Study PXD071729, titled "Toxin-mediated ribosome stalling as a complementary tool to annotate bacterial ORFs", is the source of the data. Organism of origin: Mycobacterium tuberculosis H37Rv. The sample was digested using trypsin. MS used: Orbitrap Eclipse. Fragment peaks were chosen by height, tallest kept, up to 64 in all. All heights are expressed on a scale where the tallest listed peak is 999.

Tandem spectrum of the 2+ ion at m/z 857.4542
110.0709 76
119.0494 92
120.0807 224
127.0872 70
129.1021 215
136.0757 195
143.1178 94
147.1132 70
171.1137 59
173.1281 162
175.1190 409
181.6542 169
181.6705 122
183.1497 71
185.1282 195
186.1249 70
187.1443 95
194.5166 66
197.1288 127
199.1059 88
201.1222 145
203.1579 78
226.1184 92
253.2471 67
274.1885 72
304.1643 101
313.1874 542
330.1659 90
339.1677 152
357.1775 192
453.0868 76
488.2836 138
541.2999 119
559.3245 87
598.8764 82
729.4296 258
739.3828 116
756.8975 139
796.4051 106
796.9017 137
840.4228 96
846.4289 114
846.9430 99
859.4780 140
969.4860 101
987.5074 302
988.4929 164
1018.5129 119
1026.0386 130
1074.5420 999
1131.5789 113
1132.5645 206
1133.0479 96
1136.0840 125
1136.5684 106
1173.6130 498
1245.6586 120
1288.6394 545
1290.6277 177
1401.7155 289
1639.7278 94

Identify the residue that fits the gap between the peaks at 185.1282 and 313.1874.
The gap equals 128.0592 and corresponds to glutamine (Q), which has a residue mass of 128.0586.

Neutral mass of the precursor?
1712.894 Da [(m/z − 1.00728) × 2].

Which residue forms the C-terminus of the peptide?
R, that is, arginine.

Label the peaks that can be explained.
mz,ion
175.1190,y1
304.1643,y2
488.2836,y4
559.3245,y5
729.4296,y7
987.5074,y9
1074.5420,y10
1173.6130,y11
1288.6394,y12
1401.7155,y13
185.1282,b2
313.1874,b3
541.2999,b5
143.1178,int. GL-CO
171.1137,int. GL
357.1775,int. QLD

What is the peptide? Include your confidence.
LAQLDVSEEGLAALER (near certain)

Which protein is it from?
DNA repair protein RecN (recN, P9WHI7), residues 343 to 358.

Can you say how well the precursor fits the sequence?
Expected m/z 857.4545; deviation -0.4 ppm.

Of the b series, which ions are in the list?
b2, b3 and b5.